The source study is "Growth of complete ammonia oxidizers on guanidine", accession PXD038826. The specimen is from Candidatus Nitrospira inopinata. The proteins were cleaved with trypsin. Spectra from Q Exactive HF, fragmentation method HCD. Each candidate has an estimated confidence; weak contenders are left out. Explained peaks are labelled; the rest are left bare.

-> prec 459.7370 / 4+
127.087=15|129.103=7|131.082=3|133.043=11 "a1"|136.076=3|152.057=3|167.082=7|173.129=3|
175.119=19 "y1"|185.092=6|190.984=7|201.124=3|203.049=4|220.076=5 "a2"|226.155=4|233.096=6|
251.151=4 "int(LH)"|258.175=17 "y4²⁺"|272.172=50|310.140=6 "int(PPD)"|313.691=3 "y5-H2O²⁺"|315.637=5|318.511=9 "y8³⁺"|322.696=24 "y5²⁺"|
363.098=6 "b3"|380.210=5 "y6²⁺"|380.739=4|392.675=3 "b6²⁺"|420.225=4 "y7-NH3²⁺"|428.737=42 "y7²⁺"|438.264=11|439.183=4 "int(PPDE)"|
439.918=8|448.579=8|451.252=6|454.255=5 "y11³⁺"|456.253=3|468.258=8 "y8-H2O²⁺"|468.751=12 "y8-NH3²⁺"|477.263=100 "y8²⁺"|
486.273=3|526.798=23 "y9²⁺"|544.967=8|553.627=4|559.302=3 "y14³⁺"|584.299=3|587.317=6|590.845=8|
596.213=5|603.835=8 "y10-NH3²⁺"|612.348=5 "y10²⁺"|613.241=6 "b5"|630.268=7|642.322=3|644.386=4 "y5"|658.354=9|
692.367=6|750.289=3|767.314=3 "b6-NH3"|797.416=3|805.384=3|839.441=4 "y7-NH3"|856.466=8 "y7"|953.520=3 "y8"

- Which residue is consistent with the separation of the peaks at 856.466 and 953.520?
  Taking the difference yields 97.054, in agreement with proline (P), residue mass 97.053.

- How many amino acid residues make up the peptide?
  A total of 15 residues.

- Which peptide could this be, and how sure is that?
  #1 C(+57.02)SDLHK(+43.01)VPPDELRAR - very likely, 85%
#2 anything else - long shot, 15%

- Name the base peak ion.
  The ion y8²⁺ accounts for m/z 477.263: the last 8 residues (PPDELRAR), charge 2+.

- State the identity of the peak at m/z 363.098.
  m/z 363.098, ion b3, the first 3 residues (CSD), charge 1+.